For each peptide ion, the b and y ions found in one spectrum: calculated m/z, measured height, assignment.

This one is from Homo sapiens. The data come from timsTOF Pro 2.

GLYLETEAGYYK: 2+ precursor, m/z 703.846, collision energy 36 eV
310.176	75	y2
334.176	76	b3
447.260	83	b4
473.239	58	y3
530.261	83	y4
576.303	29	b5
601.298	80	y5
730.341	28	y6
806.393	16	b7
831.388	100	y7
934.452	13	b9
960.431	59	y8
1073.515	63	y9
1236.578	95	y10

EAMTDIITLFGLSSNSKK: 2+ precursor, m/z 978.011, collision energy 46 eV
332.127	47	b3
362.240	12	y3
433.175	75	b4
476.283	13	y4
548.202	34	b5
650.347	32	y6
661.286	100	b6
763.431	32	y7
774.370	12	b7
820.452	65	y8
967.521	29	y9
1080.605	27	y10
1181.652	55	y11
1294.737	44	y12
1305.676	12	b12
1522.848	14	y14

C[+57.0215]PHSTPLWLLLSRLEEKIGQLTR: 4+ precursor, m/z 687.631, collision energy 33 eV
389.251	18	y3
482.182	18	b4
490.226	45	b8++
517.309	29	y4
537.301	31	y9++
546.768	9	b9++
574.331	100	y5
583.229	36	b5
687.415	24	y6
715.410	28	y12++
771.952	44	y13++
781.419	37	b13++
793.366	28	b7
828.494	41	y14++
885.036	33	y15++
944.552	16	y8
978.075	17	y16++
979.445	9	b8
1031.051	39	b17++
1186.679	18	y10

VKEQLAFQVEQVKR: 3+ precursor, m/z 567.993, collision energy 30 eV
265.674	66	y4++
303.214	26	y2
335.200	29	b6++
357.213	100	b3
402.282	14	y3
443.759	64	y7++
485.272	51	b4
517.293	86	y8++
522.298	29	b9++
530.341	70	y4
552.812	68	y9++
598.356	38	b5
609.354	92	y10++
659.383	86	y5
669.393	46	b6
673.383	33	y11++
758.452	75	y6
764.430	70	b13++
801.952	66	y13++
816.461	62	b7
886.510	13	y7
944.520	42	b8
1033.579	30	y8
1043.588	29	b9
1104.616	14	y9
1217.700	34	y10

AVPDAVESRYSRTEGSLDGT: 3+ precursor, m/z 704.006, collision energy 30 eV
383.193	49	b4
682.341	41	b7
714.839	39	y13++
769.373	44	b8
779.342	10	y8
779.361	66	y14++
781.384	10	b14++
828.895	58	y15++
853.411	58	b16++
864.413	47	y16++
921.927	24	y17++
967.466	10	b18++
970.453	100	y18++
995.977	63	b19++

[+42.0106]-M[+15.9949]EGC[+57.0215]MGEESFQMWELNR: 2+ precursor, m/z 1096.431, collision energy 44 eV
289.162	39	y2
376.117	30	b3
402.246	84	y3
531.289	67	y4
536.148	82	b4
667.188	18	b5
717.368	36	y5
724.210	67	b6
848.408	63	y6
853.253	63	b7
976.467	15	y7
982.295	31	b8
1069.327	31	b9
1123.535	15	y8
1210.567	15	y9
1339.610	100	y10
1344.454	82	b11
1475.495	15	b12
1525.674	37	y12
1656.714	49	y13

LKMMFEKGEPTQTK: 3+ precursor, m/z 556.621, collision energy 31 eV
373.227	19	b3
376.219	16	y3
477.267	39	y4
574.320	100	y5
582.798	61	y10++
648.319	17	y11++
651.336	17	b5
713.839	20	y12++
760.384	16	y7
761.376	15	b13++
777.886	57	y13++
888.479	10	y8
1017.521	15	y9
1164.589	19	y10

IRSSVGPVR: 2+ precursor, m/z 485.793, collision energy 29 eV
270.192	31	b2
428.262	96	y4
444.257	58	b4
527.330	32	y5
543.325	100	b5
614.362	60	y6
697.399	57	b7
701.394	82	y7
796.468	14	b8

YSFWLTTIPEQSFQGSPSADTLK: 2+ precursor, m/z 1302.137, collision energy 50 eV
476.271	49	y4
547.309	100	y5
634.341	65	y6
697.334	14	b5
731.393	41	y7
818.425	81	y8
875.447	12	y9
899.430	28	b7
1003.505	62	y10
1012.514	37	b8
1150.574	26	y11
1238.609	68	b10
1365.664	53	y13
1366.668	14	b11
1591.760	49	y15

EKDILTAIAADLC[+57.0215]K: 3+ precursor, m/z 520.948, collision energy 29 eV
307.143	45	y2
420.228	8	y3
535.254	39	y4
606.292	44	y5
677.329	100	y6
700.388	56	b6
771.425	20	b7
790.413	9	y7
861.450	10	y8

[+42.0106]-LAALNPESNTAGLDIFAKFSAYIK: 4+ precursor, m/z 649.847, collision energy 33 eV
411.260	49	b4
651.858	47	y11++
708.400	100	y12++
1036.539	66	y19++
1053.521	81	b10
1124.558	41	b11

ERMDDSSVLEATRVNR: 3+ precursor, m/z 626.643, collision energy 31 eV
388.230	16	y3
417.191	42	b3
479.775	42	y8++
572.825	47	y10++
616.341	88	y11++
617.274	69	b11++
647.245	34	b5
673.855	62	y12++
1162.505	100	b10